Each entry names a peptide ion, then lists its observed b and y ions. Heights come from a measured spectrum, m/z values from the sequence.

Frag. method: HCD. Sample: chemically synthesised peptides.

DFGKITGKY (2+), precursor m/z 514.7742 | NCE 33
766.446 <999>(y7+) 182.081 <699>(y1+) 457.261 <589>(y8++) 468.245 <500>(y4+) 581.329 <450>(y5+)
263.103 <320>(b2+) 561.303 <310>(b5+) 367.198 <250>(y3+) 383.727 <240>(y7++) 310.176 <210>(y2+)
719.372 <190>(b7+) 662.351 <160>(b6+) 709.424 <160>(y6+) 448.219 <130>(b4+) 320.124 <120>(b3+)
847.467 <120>(b8+) 424.237 <80>(b8++) 355.216 <40>(y6++) 913.514 <30>(y8+)

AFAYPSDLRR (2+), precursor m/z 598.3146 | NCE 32
219.113 <999>(b2+) 290.150 <979>(b3+) 175.119 <539>(y1+) 743.416 <350>(y6+) 372.212 <340>(y6++)
444.304 <220>(y3+) 453.743 <130>(y7++) 489.262 <110>(y8++) 453.213 <40>(b4+) 977.516 <40>(y8+)
562.796 <30>(y9++) 646.363 <30>(y5+) 906.479 <30>(y7+) 1021.510 <20>(b9+)

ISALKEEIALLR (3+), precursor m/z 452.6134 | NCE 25
621.874 <999>(y11++) 578.358 <310>(y10++) 472.324 <130>(y4+) 486.298 <120>(y8++) 843.493 <100>(y7+)
542.840 <80>(y9++) 201.123 <70>(b2+) 401.287 <60>(y3+) 771.425 <50>(b7+) 585.408 <40>(y5+)
714.451 <40>(y6+) 288.203 <30>(y2+) 971.588 <30>(y8+) 175.119 <20>(y1+) 272.160 <10>(b3+)

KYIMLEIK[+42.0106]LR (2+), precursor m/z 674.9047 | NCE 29
1057.644 <999>(y8+) 944.560 <909>(y7+) 1220.707 <659>(y9+) 813.519 <549>(y6+) 700.435 <400>(y5+)
405.250 <230>(b3+) 571.393 <220>(y4+) 292.166 <180>(b2+) 536.290 <140>(b4+) 458.309 <100>(y3+)
649.374 <100>(b5+) 175.119 <60>(y1+) 288.203 <40>(y2+) 778.417 <40>(b6+) 891.501 <40>(b7+)
1061.606 <20>(b8+)

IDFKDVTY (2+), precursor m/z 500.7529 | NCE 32
182.081 <999>(y1+) 887.415 <380>(y7+) 229.118 <370>(b2+) 772.388 <350>(y6+) 283.129 <310>(y2+)
619.309 <220>(b5+) 718.377 <210>(b6+) 625.319 <160>(y5+) 819.425 <100>(b7+) 376.187 <50>(b3+)
410.216 <30>(b7++) 504.282 <30>(b4+)

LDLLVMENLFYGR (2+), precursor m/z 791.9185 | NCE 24
1029.482 <999>(y8+) 1128.551 <679>(y9+) 342.202 <599>(b3+) 898.442 <350>(y7+) 455.286 <300>(b4+)
542.272 <220>(y4+) 554.355 <210>(b5+) 769.399 <190>(y6+) 395.204 <180>(y3+) 232.140 <160>(y2+)
1241.635 <160>(y10+) 229.118 <80>(b2+) 655.356 <70>(y5+) 1041.565 <70>(b9+) 685.395 <60>(b6+)
677.863 <50>(y11++) 814.438 <40>(b7+) 928.481 <30>(b8+) 564.779 <20>(y9++) 621.321 <20>(y10++)
1188.633 <20>(b10+) 1354.719 <20>(y11+) 175.119 <10>(y1+) 1351.697 <10>(b11+)

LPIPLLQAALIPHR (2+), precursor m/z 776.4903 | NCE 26
614.880 <999>(y11++) 1228.752 <779>(y11+) 409.231 <539>(y3+) 211.144 <370>(b2+) 324.228 <310>(b3+)
905.532 <270>(y8+) 777.473 <180>(y7+) 1018.616 <140>(y9+) 671.422 <130>(y12++) 706.436 <130>(y6+)
522.315 <120>(y4+) 1143.750 <120>(b11+) 635.399 <100>(y5+) 1030.666 <90>(b10+) 647.449 <80>(b6+)
719.948 <80>(y13++) 1341.837 <80>(y12+) 175.119 <70>(y1+) 534.365 <70>(b5+) 421.281 <50>(b4+)
917.582 <50>(b9+) 1131.700 <50>(y10+) 846.545 <40>(b8+) 509.811 <30>(y9++) 775.508 <30>(b7+)
1377.862 <20>(b13+) 312.178 <10>(y2+)

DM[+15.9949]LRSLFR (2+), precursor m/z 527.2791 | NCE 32
469.766 <999>(y7++) 175.119 <573>(y1+) 522.303 <311>(y4+) 263.070 <147>(b2+) 396.248 <131>(y6++)
879.439 <131>(b7+) 732.371 <98>(b6+) 322.187 <82>(y2+) 435.271 <65>(y3+) 339.706 <33>(y5++)
532.255 <33>(b4+)

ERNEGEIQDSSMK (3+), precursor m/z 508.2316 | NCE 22
715.301 <999>(b6+) 695.303 <889>(y6+) 567.244 <549>(y5+) 404.697 <330>(y7++) 808.387 <200>(y7+)
358.154 <180>(b6++) 828.385 <180>(b7+) 348.155 <170>(y6++) 414.696 <170>(b7++) 452.217 <110>(y4+)
478.725 <100>(b8++) 586.258 <90>(b5+) 365.185 <40>(y3+) 529.237 <40>(b4+) 147.113 <30>(y1+)
536.239 <30>(b9++) 293.633 <20>(b5++) 937.430 <20>(y8+) 278.153 <10>(y2+) 400.194 <10>(b3+)

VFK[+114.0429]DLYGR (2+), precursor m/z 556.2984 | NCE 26
865.453 <999>(y6+) 506.764 <889>(y7++) 623.315 <769>(y5+) 433.230 <460>(y6++) 489.282 <260>(b3+)
247.144 <220>(b2+) 232.140 <190>(y2+) 395.204 <190>(y3+) 508.288 <180>(y4+) 1012.521 <130>(y7+)
604.309 <60>(b4+) 717.393 <60>(b5+) 175.119 <40>(y1+) 937.478 <20>(b7+)

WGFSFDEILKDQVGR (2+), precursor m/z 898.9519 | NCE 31
815.473 <999>(y7+) 1172.627 <874>(y10+) 574.294 <749>(y5+) 702.389 <749>(y6+) 1057.600 <660>(y9+)
459.267 <642>(y4+) 244.108 <589>(b2+) 805.912 <571>(y14++) 928.557 <482>(y8+) 1406.727 <482>(y12+)
1319.695 <446>(y11+) 703.867 <410>(y12++) 391.176 <268>(b3+) 777.402 <268>(y13++) 175.119 <232>(y1+)
232.140 <232>(y2+) 478.208 <196>(b4+) 331.209 <178>(y3+) 660.351 <178>(y11++) 1610.817 <178>(y14+)
586.817 <125>(y10++) 1553.796 <125>(y13+)

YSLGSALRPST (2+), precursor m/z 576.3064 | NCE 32
788.426 <999>(y8+) 901.510 <430>(y9+) 731.405 <300>(y7+) 251.103 <260>(b2+) 988.542 <240>(y10+)
644.373 <200>(y6+) 573.336 <190>(y5+) 460.251 <110>(y4+) 304.150 <100>(y3+) 848.462 <70>(b8+)
120.066 <20>(y1+) 451.259 <20>(y9++) 421.208 <10>(b4+)

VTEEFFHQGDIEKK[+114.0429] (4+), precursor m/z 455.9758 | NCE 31
746.365 <999>(y11++) 201.123 <500>(b2+) 261.156 <430>(y1+) 534.775 <430>(y8++) 803.426 <340>(y6+)
389.251 <260>(y2+) 608.309 <260>(y9++) 810.886 <260>(y12++) 681.844 <250>(y10++) 518.293 <200>(y3+)
631.377 <170>(y4+) 931.484 <130>(y7+)

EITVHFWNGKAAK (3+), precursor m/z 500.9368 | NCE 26
629.838 <999>(y11++) 529.780 <939>(y9++) 461.251 <209>(y8++) 588.346 <164>(y6+) 579.314 <149>(y10++)
921.494 <149>(y8+) 474.303 <134>(y5+) 677.849 <134>(b12++) 774.426 <119>(y7+) 147.113 <104>(y1+)
289.187 <89>(y3+) 686.380 <89>(y12++) 243.134 <75>(b2+) 387.716 <75>(y7++) 580.309 <60>(b5+)
218.150 <45>(y2+)